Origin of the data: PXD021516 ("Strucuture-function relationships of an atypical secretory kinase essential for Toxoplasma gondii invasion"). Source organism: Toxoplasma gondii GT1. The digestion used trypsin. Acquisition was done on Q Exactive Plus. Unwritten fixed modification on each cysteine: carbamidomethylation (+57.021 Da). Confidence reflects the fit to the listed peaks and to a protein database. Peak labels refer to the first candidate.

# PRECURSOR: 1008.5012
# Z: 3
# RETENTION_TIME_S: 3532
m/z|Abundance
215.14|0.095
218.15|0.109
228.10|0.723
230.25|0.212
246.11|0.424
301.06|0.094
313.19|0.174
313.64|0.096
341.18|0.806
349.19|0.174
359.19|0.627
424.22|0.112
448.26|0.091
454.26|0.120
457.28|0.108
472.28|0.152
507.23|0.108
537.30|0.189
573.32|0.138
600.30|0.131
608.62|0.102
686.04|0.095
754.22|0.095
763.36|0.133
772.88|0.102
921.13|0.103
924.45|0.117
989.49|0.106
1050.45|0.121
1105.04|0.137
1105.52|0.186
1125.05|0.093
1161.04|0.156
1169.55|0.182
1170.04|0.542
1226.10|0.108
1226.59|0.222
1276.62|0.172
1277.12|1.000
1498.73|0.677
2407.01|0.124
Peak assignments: 218.15 [y(2)] | 349.19 [y(3)] | 448.26 [y(4)] | 763.36 [y(7)] | 1498.73 [y(13)] | 989.49 [y(17) 2+] | 1105.04 [y(19) 2+] | 1169.55 [y(20) 2+] | 1226.10 [y(21) 2+] | 1276.62 [y(22) 2+] | 246.11 [b(3)] | 359.19 [b(4)] | 472.28 [b(5)] | 573.32 [b(6)] | 924.45 [y(16)-NH3 2+] | 1161.04 [y(20)-NH3 2+] | 228.10 [b(3)-H2O] | 341.18 [b(4)-H2O] | 454.26 [b(5)-H2O] | 215.14 [internal-IT] | 313.19 [internal-ALQ]
Likeliest peptide: SASLITLECALQTHPNYTFIGEEVMAK (90%)
Theoretical neutral mass: 3022.4780 Da; Intensity explained: 59%; Backbone bonds with an ion: 12 of 26; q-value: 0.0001; Protein's organism: Toxoplasma gondii